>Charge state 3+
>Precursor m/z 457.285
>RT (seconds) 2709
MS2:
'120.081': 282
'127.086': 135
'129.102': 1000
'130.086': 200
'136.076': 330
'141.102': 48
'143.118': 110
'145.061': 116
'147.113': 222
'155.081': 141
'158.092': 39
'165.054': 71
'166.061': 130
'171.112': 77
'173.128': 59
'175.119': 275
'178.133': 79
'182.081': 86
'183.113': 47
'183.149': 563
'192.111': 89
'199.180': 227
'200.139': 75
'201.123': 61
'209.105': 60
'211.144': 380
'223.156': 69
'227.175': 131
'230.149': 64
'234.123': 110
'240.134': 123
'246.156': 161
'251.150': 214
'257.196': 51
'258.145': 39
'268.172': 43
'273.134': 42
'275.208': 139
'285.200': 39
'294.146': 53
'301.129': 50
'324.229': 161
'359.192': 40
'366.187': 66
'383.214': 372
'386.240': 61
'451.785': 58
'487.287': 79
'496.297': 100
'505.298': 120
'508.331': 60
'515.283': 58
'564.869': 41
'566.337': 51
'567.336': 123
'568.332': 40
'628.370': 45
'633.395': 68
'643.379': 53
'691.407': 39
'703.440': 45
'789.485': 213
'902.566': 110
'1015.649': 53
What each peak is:
147.113 y1 +K
275.208 y2 +K
505.298 y4 +TE
633.395 y5 +K
789.485 y7 +GV
902.566 y8 +I
451.785 y8²⁺
1015.649 y9 +L
508.331 y9²⁺
564.869 y10²⁺ +L
145.061 b2 +GS
129.102 y1-H2O
130.086 y1-NH3
257.196 y2-H2O
386.240 y3-H2O
487.287 y4-H2O
Likeliest peptide: GSPLLIGVKTEKK [99%]
Calculated monoisotopic mass: 1368.8341 Da
Residues whose order the peaks leave open: G1-S2, G7-V8, T10-E11

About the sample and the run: Proteins were subjected to digestion with trypsin. Measured on Q Exactive (HCD).